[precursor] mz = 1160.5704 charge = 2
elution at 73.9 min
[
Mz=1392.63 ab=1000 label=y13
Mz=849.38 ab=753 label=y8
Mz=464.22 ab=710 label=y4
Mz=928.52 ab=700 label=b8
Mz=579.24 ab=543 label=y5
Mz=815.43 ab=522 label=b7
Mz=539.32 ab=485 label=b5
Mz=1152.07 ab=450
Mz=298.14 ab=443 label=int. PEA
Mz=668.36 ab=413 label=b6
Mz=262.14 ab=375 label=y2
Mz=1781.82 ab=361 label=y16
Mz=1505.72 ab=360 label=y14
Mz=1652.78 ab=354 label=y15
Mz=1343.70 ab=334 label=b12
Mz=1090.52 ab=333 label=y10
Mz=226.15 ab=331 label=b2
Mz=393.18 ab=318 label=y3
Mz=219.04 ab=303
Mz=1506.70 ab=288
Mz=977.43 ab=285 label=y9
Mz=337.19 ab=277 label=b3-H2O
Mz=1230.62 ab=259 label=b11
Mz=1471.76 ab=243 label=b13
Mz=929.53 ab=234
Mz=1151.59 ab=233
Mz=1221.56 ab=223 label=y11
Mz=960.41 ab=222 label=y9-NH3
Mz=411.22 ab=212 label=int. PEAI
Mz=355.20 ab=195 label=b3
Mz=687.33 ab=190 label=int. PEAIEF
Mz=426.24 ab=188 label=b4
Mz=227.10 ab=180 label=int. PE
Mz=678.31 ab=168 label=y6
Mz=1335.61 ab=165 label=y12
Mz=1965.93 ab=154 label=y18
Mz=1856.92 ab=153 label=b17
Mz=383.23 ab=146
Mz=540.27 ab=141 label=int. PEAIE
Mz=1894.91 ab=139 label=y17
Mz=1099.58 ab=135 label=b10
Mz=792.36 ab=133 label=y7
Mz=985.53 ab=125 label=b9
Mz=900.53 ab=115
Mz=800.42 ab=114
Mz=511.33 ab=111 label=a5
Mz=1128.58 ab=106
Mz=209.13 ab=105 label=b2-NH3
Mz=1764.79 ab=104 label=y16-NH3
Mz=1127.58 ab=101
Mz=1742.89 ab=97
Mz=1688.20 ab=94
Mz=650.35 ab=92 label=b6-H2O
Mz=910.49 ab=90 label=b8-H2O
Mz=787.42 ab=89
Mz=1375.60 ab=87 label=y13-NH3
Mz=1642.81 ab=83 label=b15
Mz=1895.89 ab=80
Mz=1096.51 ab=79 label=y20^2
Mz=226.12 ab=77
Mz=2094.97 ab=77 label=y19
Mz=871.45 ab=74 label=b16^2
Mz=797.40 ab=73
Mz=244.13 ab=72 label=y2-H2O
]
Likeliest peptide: KPEAIEFIGNMLQGNVDAMDK [near certain]
Mods: none
Chemical formula: C100H162N26O33S2
Monoisotopic mass: 2319.1239 Da
Bond coverage: 19 of 20
Protein match: Larval serum protein 1 beta chain (Lsp1beta, P11996)
Location: 424-444
Protein's organism: Drosophila melanogaster
Precursor neutral mass: 2319.126 Da

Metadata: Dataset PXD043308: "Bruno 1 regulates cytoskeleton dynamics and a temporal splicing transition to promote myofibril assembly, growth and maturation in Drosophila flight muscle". The material is from Drosophila melanogaster. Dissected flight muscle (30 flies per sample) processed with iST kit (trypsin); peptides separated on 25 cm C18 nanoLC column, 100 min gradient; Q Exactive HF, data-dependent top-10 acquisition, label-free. Conditions of this sample: material: flight muscle. Digested with trypsin. The measurements used Q Exactive HF as the mass spectrometer and HCD for fragmentation.